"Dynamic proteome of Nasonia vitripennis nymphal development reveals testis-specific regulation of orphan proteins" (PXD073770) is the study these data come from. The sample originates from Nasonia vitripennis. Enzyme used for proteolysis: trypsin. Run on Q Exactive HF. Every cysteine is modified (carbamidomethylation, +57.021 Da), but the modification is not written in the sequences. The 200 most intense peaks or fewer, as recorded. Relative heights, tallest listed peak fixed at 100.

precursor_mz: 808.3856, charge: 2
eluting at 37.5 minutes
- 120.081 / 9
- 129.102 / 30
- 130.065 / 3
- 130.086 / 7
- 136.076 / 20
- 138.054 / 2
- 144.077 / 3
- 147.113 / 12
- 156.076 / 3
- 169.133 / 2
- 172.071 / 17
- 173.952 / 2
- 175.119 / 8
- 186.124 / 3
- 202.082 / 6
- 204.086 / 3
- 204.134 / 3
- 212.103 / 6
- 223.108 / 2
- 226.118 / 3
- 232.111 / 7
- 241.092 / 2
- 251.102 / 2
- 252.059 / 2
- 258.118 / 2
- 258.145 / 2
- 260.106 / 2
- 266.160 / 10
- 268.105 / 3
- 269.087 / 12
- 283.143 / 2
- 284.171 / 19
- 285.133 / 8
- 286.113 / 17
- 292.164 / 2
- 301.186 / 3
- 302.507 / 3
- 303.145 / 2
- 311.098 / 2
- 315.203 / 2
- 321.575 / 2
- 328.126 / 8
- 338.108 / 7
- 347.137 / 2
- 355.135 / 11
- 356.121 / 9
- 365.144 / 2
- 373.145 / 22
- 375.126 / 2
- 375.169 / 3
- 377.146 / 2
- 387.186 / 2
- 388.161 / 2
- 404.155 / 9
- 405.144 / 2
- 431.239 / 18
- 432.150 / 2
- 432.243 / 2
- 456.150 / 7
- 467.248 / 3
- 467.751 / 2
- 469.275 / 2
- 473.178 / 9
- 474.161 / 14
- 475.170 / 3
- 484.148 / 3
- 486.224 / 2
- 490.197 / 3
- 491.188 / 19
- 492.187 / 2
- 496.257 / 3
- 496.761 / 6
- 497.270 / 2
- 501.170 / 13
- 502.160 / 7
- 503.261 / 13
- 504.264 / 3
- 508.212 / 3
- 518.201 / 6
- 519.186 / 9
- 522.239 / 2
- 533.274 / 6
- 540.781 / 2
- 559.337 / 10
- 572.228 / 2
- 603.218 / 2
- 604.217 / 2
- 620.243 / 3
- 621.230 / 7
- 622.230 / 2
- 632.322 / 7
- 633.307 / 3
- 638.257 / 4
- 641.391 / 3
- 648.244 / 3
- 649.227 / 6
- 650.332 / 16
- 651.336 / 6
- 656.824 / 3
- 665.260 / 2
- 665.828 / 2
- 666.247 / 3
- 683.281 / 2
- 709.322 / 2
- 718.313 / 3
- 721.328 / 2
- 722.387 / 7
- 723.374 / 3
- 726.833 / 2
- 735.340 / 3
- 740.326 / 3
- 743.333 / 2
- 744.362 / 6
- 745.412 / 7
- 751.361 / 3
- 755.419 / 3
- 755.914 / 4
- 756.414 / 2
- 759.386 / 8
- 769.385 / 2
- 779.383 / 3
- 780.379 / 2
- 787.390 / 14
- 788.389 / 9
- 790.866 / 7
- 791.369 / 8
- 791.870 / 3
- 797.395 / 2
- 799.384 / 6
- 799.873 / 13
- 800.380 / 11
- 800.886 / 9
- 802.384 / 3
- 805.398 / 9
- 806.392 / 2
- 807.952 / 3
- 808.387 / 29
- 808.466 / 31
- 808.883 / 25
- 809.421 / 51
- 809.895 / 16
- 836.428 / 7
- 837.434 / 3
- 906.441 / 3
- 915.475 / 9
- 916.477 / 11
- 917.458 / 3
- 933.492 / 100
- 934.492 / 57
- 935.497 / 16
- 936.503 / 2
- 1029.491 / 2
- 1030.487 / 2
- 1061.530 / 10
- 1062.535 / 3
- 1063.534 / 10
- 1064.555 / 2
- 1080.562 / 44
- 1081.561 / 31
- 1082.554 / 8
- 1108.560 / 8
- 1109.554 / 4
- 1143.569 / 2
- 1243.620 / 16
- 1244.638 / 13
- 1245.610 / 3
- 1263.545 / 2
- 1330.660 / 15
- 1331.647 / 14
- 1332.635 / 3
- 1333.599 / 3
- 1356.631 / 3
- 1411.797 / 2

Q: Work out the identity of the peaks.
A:
147.113 y1
284.171 y2
431.239 y3
559.337 y4
722.387 y5
836.428 y6
933.492 y7
467.248 y7++
1080.562 y8
540.781 y8++
1243.620 y9
1330.660 y10
665.828 y10++
751.361 y12++
172.071 b2
286.113 b3
373.145 b4
683.281 b6
735.340 b12++
129.102 y1-H2O
130.086 y1-NH3
266.160 y2-H2O
916.477 y7-NH3
1063.534 y8-NH3
656.824 y10-H2O++
268.105 b3-H2O
269.087 b3-NH3
355.135 b4-H2O
356.121 b4-NH3
518.201 b5-H2O
519.186 b5-NH3
665.260 b6-H2O
666.247 b6-NH3
144.077 a2
258.118 a3
799.384 prec-H2O++
799.873 prec-NH3++
808.387 prec++
202.082 NS internal
212.103 PN internal
223.108 SY-CO internal
251.102 SY internal
285.133 FH internal
292.164 YK internal
347.137 NSY-H2O internal
365.144 NSY internal
375.169 PNY internal
503.261 PNYK internal
650.332 PNYKF internal
787.390 PNYKFH internal
120.081 immonium F
136.076 immonium Y
432.243 y3 isotope
467.751 y7++ isotope
504.264 PNYK internal isotope
651.336 PNYKF internal isotope
788.389 PNYKFH internal isotope
800.380 prec-NH3++ isotope
800.886 prec-NH3++ 2nd isotope
808.883 prec++ isotope
837.434 y6 isotope
934.492 y7 isotope
935.497 y7 2nd isotope
936.503 y7 3rd isotope
1081.561 y8 isotope

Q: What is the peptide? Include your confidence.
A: NGNSYFPNYKFHK - 99%

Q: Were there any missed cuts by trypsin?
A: Yes: after K10 (1 in all).

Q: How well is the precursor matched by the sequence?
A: The theoretical value, m/z 808.3862, yields a relative error of -0.8 ppm.

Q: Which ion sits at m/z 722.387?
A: m/z 722.387 is due to y5, that is, the last 5 residues (YKFHK), charge 1+.